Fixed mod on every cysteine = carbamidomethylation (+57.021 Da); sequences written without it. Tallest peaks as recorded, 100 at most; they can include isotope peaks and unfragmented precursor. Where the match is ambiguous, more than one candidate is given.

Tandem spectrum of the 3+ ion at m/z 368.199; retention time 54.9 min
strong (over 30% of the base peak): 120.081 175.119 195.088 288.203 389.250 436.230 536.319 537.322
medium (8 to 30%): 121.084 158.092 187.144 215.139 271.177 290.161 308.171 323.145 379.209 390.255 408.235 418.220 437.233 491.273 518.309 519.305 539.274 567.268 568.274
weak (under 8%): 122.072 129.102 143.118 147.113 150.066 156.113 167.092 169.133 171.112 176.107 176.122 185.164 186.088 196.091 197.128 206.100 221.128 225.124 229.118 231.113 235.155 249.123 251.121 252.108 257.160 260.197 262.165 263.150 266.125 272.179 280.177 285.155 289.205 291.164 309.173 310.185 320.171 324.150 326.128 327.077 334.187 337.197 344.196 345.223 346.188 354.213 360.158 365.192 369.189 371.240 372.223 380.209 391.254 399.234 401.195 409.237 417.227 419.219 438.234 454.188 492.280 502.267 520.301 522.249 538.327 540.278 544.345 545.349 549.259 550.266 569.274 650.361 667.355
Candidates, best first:
  HGLAGMFTLR - confident, 99%
Modifications: none | Elemental formula: C49H79N15O12S | Monoisotopic mass: 1101.5753 Da | Bonds covered: 8 of 9 | Order not shown by the fragments: H1-G2
Marked peaks:
* 120.081 = F immonium
* 121.084 = F immonium 13C
* 143.118 = int GL-CO
* 158.092 = y1-NH3
* 167.092 = a2
* 171.112 = int GL
* 175.119 = y1
* 176.122 = y1 13C
* 187.144 = int TL-CO
* 195.088 = b2
* 196.091 = b2 13C
* 197.128 = int TL-H2O
* 215.139 = int TL
* 221.128 = int FT-CO
* 231.113 = int FT-H2O
* 249.123 = int FT
* 271.177 = y2-NH3
* 272.179 = y2-NH3 13C
* 280.177 = a3
* 288.203 = y2
* 289.205 = y2 13C
* 290.161 = b3-H2O
* 291.164 = b3-H2O 13C
* 308.171 = b3
* 309.173 = b3 13C
* 334.187 = y5^2
* 371.240 = y3-H2O
* 372.223 = y3-NH3
* 379.209 = b4
* 380.209 = b4 13C
* 389.250 = y3
* 390.255 = y3 13C
* 391.254 = y3 13C2
* 408.235 = a5
* 409.237 = a5 13C
* 418.220 = b5-H2O
* 419.219 = b5-H2O 13C
* 436.230 = b5
* 437.233 = b5 13C
* 438.234 = b5 13C2
* 518.309 = y4-H2O
* 519.305 = y4-H2O 13C
* 520.301 = y4-H2O 13C2
* 536.319 = y4
* 537.322 = y4 13C
* 538.327 = y4 13C2
* 539.274 = a6
* 540.278 = a6 13C
* 549.259 = b6-H2O
* 550.266 = b6-H2O 13C
* 567.268 = b6
* 568.274 = b6 13C
* 569.274 = b6 13C2
* 667.355 = y5

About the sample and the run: Sampled organism(s): Mycobacterium tuberculosis TBR27. Digestion was done with trypsin. Acquired on Q Exactive.